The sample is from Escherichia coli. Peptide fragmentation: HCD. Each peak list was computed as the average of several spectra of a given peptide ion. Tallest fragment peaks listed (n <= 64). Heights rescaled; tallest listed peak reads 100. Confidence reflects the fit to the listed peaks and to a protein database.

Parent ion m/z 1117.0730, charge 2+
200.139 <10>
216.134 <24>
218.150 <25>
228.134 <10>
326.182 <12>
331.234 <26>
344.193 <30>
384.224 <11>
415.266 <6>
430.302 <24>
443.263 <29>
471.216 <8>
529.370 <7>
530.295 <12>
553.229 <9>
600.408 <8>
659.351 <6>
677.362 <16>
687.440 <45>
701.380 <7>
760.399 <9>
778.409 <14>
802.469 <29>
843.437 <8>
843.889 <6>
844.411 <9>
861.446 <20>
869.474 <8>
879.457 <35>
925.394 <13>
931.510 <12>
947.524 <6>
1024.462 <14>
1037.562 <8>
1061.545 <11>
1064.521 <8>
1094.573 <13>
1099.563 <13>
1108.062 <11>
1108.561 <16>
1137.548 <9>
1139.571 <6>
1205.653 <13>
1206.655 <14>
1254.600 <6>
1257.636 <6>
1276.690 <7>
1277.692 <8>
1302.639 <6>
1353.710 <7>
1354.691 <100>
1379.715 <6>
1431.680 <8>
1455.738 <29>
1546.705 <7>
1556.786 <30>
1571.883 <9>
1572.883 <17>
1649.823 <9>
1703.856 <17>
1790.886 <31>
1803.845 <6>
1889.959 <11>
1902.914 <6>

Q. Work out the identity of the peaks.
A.
* 218.150 = y2 +AK
* 331.234 = y3 +I
* 430.302 = y4 +V
* 529.370 = y5 +V
* 600.408 = y6 +A
* 687.440 = y7 +S
* 802.469 = y8 +N(deam)
* 931.510 = y9 +E
* 1094.573 = y10 +Y
* 1257.636 = y11 +Y
* 1354.691 = y12 +P
* 1455.738 = y13 +T
* 1556.786 = y14 +T
* 1703.856 = y15 +F
* 1790.886 = y16 +S
* 1889.959 = y17 +V
* 216.134 = b2 +SK
* 344.193 = b3 +Q
* 443.263 = b4 +V
* 530.295 = b5 +S
* 677.362 = b6 +F
* 778.409 = b7 +T
* 879.457 = b8 +T
* 1139.571 = b10 +PY
* 1302.639 = b11 +Y
* 1431.680 = b12 +E
* 1546.705 = b13 +N(deam)
* 1803.845 = b16 +SAV
* 1902.914 = b17 +V
* 200.139 = y2-H2O
* 326.182 = b3-H2O
* 659.351 = b6-H2O
* 760.399 = b7-H2O
* 861.446 = b8-H2O
* 843.889 = b15-H2O²⁺
* 415.266 = a4
* 1108.062 = prec-H2O²⁺
* 1108.561 = prec-NH3²⁺
* 228.134 = QV internal
* 553.229 = PYYE internal

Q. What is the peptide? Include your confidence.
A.
  SKQVSFTTPYYEN(deam)SAVVIAK [0.99]

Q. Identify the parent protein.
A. ABC transporter arginine-binding protein 1 (artJ, P30860), residues 95 to 114.

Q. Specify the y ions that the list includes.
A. y2, y3, y4, y5, y6, y7, y8, y9, y10, y11, y12, y13, y14, y15, y16 and y17.